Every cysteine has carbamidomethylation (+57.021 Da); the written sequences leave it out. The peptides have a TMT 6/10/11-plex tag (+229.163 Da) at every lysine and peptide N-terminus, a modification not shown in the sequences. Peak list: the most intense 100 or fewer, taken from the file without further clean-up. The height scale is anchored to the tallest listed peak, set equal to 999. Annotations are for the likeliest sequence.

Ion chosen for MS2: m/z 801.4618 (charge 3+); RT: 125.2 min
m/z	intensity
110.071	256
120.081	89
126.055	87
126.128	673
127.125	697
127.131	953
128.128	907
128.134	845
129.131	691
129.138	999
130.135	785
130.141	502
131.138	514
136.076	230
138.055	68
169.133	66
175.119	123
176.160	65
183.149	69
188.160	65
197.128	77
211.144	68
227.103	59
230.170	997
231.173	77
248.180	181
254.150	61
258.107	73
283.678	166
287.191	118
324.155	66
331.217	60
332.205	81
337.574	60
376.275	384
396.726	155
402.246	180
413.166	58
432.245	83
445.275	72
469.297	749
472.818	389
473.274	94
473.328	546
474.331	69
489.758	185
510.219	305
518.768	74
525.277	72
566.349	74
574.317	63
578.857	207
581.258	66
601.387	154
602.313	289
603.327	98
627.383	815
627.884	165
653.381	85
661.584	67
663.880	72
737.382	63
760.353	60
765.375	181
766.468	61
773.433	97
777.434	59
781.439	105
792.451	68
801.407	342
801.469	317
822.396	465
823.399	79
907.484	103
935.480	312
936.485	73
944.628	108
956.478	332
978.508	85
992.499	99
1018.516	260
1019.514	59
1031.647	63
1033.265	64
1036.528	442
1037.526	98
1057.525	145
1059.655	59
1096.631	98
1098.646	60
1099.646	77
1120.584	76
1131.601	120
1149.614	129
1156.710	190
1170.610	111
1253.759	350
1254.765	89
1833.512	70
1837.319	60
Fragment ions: 376.275 y1, 473.328 y2, 944.628 y4, 472.818 y4 2+, 1059.655 y5, 1156.710 y6, 578.857 y6 2+, 1253.759 y7, 627.383 y7 2+, 287.191 b1, 473.274 b2, 602.313 b3, 765.375 b4, 822.396 b5, 935.480 b6, 1036.528 b7, 1149.614 b8, 1018.516 b7-H2O, 1131.601 b8-H2O, 445.275 a2, 574.317 a3, 737.382 a4, 907.484 a6, 183.149 int IP-CO, 211.144 int IP, 781.439 int PPDNK, 136.076 imm Y, 230.170 tag ion, 126.128 reporter ion, 127.125 reporter ion, 127.131 reporter ion, 128.128 reporter ion, 128.134 reporter ion, 129.131 reporter ion, 129.138 reporter ion, 130.135 reporter ion, 130.141 reporter ion, 131.138 reporter ion, 231.173 tag ion iso1, 474.331 y2 iso1, 627.884 y7 2+ iso1, 823.399 b5 iso1, 936.485 b6 iso1, 1019.514 b7-H2O iso1, 1037.526 b7 iso1, 1254.765 y7 iso1
Best candidate: GWEYGITIPPDNKPK
Confidence: 0.99
PTMs: only the fixed ones
Calculated mass: 2401.3614 Da
Error: +0.9 ppm
Explained intensity: 70%
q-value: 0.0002
Species: Mus musculus
Observed mass: 2401.364 Da

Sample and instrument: This sample is of Mus musculus origin. The sample: material: primary lung fibroblasts; tmt channels: control, hypoosmotic, hyperosmotic, low temperature, high temperature (duplicates) mixed in one run. Peptides were produced with trypsin as the protease. Measured on Q Exactive (HCD).